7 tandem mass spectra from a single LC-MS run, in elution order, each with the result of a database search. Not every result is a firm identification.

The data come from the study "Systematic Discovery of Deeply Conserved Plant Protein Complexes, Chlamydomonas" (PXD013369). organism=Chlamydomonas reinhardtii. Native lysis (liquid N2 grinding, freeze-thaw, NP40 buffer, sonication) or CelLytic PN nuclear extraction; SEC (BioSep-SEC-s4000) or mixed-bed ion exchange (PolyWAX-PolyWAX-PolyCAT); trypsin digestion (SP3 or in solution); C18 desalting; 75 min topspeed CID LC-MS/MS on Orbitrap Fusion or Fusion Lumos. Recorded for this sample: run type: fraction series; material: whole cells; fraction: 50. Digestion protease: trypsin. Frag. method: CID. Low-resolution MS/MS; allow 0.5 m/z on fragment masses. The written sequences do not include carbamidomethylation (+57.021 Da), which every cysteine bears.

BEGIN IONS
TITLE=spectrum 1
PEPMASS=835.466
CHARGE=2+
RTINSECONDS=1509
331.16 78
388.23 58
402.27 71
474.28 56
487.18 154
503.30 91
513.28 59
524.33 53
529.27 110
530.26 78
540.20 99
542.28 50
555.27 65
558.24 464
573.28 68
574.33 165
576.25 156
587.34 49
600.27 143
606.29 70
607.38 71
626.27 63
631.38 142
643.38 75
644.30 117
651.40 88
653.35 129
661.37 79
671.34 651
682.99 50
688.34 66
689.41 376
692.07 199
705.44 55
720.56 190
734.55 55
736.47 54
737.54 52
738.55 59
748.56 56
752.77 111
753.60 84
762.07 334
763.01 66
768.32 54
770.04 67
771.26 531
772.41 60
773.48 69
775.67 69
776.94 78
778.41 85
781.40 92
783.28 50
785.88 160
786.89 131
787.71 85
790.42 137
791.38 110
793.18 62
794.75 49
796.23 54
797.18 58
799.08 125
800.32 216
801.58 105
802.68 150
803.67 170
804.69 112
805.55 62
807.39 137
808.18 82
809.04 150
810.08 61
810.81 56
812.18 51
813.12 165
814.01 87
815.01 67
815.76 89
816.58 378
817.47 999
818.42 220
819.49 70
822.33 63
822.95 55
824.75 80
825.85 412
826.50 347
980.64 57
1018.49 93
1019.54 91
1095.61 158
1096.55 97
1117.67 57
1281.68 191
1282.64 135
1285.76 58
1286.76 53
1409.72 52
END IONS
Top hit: KTGPPAVTVEDADKLK at M+1, 99%
Modified residues: none
Elemental formula: C73H125N19O25
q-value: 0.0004
Peaks accounted for: {"y15++": 771.26, "precursor-H2O++": 825.85, "y6": 689.41, "b15++ or y15-H2O++": 762.07, "y7": 818.42, "y13++": 692.07, "b13": 1281.68, "y14++": 720.56, "y5": 574.33, "b11": 1095.61, "b13 13C": 1282.64, "b11 13C": 1096.55, "y9": 1018.49, "y4": 503.30, "b7": 651.40, "y12++": 643.38, "y7 13C": 819.49, "y12": 1285.76, "y3": 388.23, "b10": 980.64, "y10": 1117.67, "b8-H2O": 734.55, "a6": 524.33, "y12 13C": 1286.76, "b14": 1409.72}

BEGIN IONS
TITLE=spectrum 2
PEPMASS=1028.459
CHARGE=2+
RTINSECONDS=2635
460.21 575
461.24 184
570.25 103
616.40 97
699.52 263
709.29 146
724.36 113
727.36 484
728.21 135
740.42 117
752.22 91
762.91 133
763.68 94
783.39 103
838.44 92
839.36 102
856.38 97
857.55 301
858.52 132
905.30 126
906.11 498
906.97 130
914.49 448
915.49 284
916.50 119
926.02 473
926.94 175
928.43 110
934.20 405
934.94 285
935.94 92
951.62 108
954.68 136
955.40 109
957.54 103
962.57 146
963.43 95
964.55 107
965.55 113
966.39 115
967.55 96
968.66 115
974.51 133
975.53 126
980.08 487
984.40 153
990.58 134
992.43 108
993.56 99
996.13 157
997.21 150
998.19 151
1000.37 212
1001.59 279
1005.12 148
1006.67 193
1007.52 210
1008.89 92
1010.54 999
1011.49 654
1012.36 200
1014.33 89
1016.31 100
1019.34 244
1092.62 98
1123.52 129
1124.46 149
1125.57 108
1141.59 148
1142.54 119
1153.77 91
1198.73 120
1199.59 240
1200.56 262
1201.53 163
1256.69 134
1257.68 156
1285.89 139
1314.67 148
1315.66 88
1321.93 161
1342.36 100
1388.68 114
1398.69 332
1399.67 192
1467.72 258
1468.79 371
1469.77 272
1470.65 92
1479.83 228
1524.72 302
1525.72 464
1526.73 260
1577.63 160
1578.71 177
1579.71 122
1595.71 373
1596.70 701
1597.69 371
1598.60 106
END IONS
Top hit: MGGPGMGPGGGPGMGPGSGVPGMR at M+1, 99%
Modified residues: none
Elemental formula: C83H135N27O26S4
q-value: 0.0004
Peaks accounted for: {"b13": 1010.54, "b13 13C": 1011.49, "y4": 460.21, "y10": 914.49, "y22++": 934.20, "b20": 1595.71, "y18": 1524.72, "y9": 857.55, "y10 13C": 915.49, "y17": 1467.72, "y13": 1199.59, "y4 13C": 461.24, "y23++": 962.57, "y14": 1256.69, "y18++": 762.91, "y9 13C": 858.52, "b14-H2O": 1123.52, "b9-H2O": 724.36, "b13-H2O": 992.43, "b7-H2O": 570.25, "b11": 856.38, "y6": 616.40, "b11-H2O": 838.44}

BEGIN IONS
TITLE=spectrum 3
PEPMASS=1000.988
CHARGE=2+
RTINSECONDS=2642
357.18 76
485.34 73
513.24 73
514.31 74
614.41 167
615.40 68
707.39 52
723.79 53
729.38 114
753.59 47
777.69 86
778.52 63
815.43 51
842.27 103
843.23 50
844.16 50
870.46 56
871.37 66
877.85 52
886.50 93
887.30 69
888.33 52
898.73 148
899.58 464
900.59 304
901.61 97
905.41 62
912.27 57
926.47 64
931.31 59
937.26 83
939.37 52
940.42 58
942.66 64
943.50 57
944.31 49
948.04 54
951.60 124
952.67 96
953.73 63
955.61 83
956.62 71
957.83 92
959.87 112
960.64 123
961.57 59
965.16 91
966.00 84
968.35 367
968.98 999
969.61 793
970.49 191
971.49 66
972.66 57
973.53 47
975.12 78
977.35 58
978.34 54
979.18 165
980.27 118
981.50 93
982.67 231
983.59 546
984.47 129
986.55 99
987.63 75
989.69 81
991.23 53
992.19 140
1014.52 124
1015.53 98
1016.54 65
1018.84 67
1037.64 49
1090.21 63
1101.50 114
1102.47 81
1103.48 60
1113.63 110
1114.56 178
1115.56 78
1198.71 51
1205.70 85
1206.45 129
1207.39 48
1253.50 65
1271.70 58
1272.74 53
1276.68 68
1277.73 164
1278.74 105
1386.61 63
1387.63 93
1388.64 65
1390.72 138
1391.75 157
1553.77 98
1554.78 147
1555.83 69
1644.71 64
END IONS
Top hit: GM(+15.99)LEYNYVDGLDEKPLK at M+1, 75% / GM(+15.99)LEYN(+0.98)YVDGLDEKPLK, 20%
The extra dalton could be deamidation or an isotope peak.
Peaks accounted for for the first candidate: {"y8": 899.58, "b8-H2O": 968.35, "y8 13C": 900.59, "y5": 614.41, "y15++": 898.73, "y12": 1390.72, "y9": 1014.52, "b9": 1101.50, "y6": 729.38, "y10": 1113.63, "b8": 986.55, "y9 13C": 1015.53, "y13": 1553.77, "y13++": 777.69, "b9 13C": 1102.47, "y3": 357.18, "b8 13C": 987.63, "y4": 485.34, "y11": 1276.68, "y5 13C": 615.40, "b11-H2O": 1253.50, "b12": 1386.61, "b11": 1271.70, "b7-NH3": 870.46, "b11 13C": 1272.74, "b6-NH3": 707.39}

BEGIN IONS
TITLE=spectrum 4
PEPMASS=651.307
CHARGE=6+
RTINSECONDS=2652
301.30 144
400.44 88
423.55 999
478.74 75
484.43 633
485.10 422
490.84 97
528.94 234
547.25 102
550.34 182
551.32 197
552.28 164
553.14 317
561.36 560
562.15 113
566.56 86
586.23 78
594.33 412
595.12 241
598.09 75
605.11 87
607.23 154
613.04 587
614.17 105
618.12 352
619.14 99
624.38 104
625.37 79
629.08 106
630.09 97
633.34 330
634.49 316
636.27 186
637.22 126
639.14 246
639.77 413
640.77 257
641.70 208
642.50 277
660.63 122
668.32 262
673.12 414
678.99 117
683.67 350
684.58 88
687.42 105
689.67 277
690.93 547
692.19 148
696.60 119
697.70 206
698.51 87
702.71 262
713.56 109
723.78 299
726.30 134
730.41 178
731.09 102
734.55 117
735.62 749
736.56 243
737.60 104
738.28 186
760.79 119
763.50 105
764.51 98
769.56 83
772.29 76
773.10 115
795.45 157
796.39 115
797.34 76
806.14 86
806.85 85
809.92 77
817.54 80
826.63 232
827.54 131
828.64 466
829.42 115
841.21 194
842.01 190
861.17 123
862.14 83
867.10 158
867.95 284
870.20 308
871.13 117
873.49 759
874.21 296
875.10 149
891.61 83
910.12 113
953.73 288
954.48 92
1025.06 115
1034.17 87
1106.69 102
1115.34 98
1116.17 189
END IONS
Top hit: QPDILHCHDWSTAHVAQSYWSDYHPYGLHKPR at M+1, 85%
Modified residues: only the fixed ones
Elemental formula: C177H245N51O49S
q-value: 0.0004
Peaks accounted for: {"y18+++ or y12++": 735.62, "y8++": 484.43, "y13++": 828.64, "y7": 870.20, "y7 13C": 871.13, "y3": 400.44}

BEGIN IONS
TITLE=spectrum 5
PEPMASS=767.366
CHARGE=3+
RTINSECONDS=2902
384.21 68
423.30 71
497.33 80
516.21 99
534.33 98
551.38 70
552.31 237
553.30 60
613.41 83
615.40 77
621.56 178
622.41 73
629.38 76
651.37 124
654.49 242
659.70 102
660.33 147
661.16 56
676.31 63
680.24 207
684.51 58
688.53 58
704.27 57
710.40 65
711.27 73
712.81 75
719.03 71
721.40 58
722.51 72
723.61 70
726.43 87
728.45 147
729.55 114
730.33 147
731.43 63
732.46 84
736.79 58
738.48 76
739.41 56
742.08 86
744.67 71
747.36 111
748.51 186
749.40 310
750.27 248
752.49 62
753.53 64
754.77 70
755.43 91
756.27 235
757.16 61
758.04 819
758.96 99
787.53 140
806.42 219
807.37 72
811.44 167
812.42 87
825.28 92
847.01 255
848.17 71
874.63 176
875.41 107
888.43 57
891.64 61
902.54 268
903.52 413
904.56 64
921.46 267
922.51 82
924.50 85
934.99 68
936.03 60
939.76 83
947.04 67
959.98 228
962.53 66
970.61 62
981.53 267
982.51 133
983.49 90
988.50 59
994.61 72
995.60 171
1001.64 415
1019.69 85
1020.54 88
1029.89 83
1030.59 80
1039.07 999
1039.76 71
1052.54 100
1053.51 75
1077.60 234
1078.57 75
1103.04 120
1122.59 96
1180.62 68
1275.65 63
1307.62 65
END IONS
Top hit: SSGGAASSAATGTLQAGCLVEFEK at M+1, 90%
Modified residues: only the fixed ones
Elemental formula: C95H155N27O37S
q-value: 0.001
Peaks accounted for: {"y8": 981.53, "y4": 552.31, "b20++": 874.63, "y8 13C": 982.51, "y5": 651.37, "b10": 747.36, "b16++": 659.70, "y9": 1052.54, "y4-H2O": 534.33, "b19++": 825.28, "y13++": 726.43, "y7": 924.50, "y9 13C": 1053.51, "y3": 423.30, "y10": 1180.62, "y18++": 934.99, "b9": 676.31, "y11-H2O": 1275.65, "y19++": 970.61, "y17++": 891.64, "y4 13C": 553.30}

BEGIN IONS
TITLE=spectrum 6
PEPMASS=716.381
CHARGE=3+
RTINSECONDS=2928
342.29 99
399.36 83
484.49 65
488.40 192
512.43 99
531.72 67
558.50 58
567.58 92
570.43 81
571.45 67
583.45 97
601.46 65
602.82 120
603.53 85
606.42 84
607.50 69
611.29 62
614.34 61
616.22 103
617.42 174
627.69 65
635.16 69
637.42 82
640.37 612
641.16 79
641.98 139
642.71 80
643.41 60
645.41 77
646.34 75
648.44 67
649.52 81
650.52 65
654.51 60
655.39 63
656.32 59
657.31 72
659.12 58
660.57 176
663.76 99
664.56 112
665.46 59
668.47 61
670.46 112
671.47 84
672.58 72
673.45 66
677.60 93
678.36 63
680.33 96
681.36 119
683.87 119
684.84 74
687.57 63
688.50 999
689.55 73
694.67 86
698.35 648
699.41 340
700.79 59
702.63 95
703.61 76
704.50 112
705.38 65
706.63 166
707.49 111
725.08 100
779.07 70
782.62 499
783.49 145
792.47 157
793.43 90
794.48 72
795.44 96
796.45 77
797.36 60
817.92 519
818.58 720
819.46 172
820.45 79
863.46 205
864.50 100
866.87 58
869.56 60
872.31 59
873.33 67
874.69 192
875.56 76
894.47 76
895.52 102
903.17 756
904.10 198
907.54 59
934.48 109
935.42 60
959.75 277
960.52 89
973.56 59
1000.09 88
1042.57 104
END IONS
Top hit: DILGLADEDAAPVHIEVGRR at M+1, 99%
Modified residues: none
Elemental formula: C92H152N28O31
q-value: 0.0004
Peaks accounted for: {"y17++": 903.17, "b7": 698.35, "y18+++": 640.37, "y15++": 817.92, "y14++": 782.62, "b7 13C": 699.41, "y18++": 959.75, "y16++": 874.69, "y12++": 660.57, "y11++": 602.82, "y5": 616.22, "y13++": 725.08, "b5": 512.43, "b3": 342.29, "b6 or y16+++": 583.45, "b7-H2O": 680.33, "y10++": 567.58, "b4": 399.36}

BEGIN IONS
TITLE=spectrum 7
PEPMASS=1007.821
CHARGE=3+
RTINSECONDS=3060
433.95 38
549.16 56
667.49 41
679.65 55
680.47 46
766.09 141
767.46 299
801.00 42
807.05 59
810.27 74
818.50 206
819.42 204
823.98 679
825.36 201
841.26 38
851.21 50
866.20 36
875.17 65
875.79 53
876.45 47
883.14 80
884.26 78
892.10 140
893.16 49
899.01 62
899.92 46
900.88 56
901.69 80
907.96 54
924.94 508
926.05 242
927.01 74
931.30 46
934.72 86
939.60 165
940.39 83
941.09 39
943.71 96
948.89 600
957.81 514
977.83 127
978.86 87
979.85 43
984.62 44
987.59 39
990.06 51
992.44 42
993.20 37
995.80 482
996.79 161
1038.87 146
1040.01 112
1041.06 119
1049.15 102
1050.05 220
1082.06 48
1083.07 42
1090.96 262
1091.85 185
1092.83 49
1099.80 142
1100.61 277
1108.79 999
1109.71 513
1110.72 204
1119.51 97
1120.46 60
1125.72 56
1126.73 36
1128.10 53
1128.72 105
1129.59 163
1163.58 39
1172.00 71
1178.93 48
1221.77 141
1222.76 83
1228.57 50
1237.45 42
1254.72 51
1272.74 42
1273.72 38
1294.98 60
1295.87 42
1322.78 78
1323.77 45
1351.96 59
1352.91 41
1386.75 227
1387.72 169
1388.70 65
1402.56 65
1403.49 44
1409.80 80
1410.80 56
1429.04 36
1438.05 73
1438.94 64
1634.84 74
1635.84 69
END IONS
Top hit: GHQTEIVCLSFNPQSTIIATGSMDN(+0.98)TAK, 85%
Modified residues: deamidation on N25
Elemental formula: C127H205N35O46S2
Peaks accounted for: {"y18++": 948.89, "y7": 767.46, "b12": 1386.75, "y16++": 818.50, "b12 13C": 1387.72, "b20++": 1099.80, "y20++ or b19++": 1049.15, "b21-H2O++ or b21-NH3++": 1119.51, "b10": 1125.72, "b11-H2O": 1254.72, "b11": 1272.74, "b23++": 1237.45, "b11 13C": 1273.72, "b10 13C": 1126.73}